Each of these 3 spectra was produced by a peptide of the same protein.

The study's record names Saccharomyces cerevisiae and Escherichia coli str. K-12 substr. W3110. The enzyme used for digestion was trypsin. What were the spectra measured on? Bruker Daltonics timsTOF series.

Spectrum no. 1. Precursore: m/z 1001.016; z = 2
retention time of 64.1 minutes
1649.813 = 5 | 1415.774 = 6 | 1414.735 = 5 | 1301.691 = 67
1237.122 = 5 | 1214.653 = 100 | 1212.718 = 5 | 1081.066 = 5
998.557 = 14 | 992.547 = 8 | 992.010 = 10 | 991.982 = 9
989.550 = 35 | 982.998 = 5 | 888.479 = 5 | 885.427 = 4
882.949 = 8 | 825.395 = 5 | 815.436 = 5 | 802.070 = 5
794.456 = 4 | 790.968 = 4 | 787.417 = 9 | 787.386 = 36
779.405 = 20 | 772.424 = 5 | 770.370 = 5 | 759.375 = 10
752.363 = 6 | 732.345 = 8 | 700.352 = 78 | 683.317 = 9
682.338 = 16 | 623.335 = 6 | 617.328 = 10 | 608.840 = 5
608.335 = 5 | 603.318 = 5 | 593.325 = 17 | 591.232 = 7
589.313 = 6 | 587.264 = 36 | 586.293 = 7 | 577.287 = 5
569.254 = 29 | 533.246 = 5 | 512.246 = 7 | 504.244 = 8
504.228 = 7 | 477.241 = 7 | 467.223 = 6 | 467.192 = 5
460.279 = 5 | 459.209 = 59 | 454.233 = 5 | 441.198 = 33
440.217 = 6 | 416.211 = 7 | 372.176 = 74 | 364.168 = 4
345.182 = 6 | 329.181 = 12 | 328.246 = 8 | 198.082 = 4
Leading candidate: (+42.01)-SELSQLSPQPLWDIFAK
Posterior probability: 0.99
Runners-up: none found
Interpreted peaks: y5+ (593.325); y6+ (779.405); y8+ (989.550); y10+ (1214.653); y11+ (1301.691); y14++ (815.436); b3+ (372.176); b4+ (459.209); b5+ (587.264); b6+ (700.352); b7+ (787.386); b4-H2O+ (441.198); b5-H2O+ (569.254); b6-H2O+ (682.338); b6-NH3+ (683.317); parent-H2O++ (992.010); int LSQ (329.181)

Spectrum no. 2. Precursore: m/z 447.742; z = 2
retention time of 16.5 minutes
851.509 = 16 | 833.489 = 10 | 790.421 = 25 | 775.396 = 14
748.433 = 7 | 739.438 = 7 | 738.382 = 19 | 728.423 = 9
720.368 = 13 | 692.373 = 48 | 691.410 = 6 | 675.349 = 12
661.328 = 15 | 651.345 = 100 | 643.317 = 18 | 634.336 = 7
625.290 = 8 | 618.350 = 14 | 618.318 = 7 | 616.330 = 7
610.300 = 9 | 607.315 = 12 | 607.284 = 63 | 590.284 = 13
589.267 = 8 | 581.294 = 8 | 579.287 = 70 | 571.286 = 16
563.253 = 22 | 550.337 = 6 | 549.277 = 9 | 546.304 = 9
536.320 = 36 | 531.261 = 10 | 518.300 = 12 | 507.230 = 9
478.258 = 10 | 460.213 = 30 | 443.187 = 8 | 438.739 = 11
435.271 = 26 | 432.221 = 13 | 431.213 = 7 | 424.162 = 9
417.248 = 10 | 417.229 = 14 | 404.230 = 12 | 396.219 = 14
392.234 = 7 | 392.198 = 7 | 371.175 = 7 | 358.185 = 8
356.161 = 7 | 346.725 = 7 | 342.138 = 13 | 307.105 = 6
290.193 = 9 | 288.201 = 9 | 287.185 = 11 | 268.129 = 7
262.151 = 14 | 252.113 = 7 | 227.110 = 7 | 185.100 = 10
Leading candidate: SRDTFIR
Posterior probability: 0.99
Runners-up: none found
Interpreted peaks: y2+ (288.201); y3+ (435.271); y4+ (536.320); y5+ (651.345); y6++ (404.230); b4+ (460.213); b5+ (607.284); b6+ (720.368); y6-NH3+ (790.421); b2-NH3+ (227.110); b3-NH3+ (342.138); b4-NH3+ (443.187); b5-H2O+ (589.267); a4+ (432.221); a5+ (579.287); a6+ (692.373); parent-H2O++ (438.739)

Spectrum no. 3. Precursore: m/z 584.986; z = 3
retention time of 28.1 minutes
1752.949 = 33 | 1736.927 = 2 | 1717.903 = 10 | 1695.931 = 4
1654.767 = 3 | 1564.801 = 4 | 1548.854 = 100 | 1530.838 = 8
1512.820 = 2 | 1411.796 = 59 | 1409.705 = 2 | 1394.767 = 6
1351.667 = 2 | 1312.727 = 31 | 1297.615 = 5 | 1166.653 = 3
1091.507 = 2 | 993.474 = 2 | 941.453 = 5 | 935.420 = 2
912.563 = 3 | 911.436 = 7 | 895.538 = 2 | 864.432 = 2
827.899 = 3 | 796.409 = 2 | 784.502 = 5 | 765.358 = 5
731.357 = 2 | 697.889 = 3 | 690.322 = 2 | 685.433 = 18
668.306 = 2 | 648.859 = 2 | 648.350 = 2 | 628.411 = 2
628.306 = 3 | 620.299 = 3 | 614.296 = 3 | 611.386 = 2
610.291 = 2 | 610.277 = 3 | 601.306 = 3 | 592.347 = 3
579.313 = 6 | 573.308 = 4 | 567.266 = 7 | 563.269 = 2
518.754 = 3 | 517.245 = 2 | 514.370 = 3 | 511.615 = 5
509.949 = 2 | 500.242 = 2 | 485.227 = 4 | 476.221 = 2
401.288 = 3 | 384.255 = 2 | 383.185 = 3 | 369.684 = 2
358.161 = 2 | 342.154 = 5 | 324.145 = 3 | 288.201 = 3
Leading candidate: GFHVERDQVGNILIR
Posterior probability: 0.99
Runners-up: none found
Interpreted peaks: y2+ (288.201); y3+ (401.288); y4+ (514.370); y5+ (628.411); y6+ (685.433); y7+ (784.502); y8+ (912.563); y10++ (592.347); y11+ (1312.727); y12+ (1411.796); y13+ (1548.854); y14+ (1695.931); b3+ (342.154); b8++ (485.227); b10++ (563.269); b11++ (620.299); y3-NH3+ (384.255); y5-NH3+ (611.386); y8-NH3+ (895.538); y10-NH3+ (1166.653); y11-NH3++ (648.350); y12-NH3+ (1394.767); y12-NH3++ (697.889); y13-H2O+ (1530.838); b3-H2O+ (324.145); b8-H2O++ (476.221); parent-NH3+++ (579.313); parent+ (1752.949); int VERD (500.242)

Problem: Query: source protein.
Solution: Cytosol non-specific dipeptidase (pepD, P15288, Escherichia coli).

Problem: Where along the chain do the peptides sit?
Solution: SELSQLSPQPLWDIFAK (2-18), GFHVERDQVGNILIR (44-58), SRDTFIR (316-322).

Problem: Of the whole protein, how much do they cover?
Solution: A total of 39 of 485 residues (8%).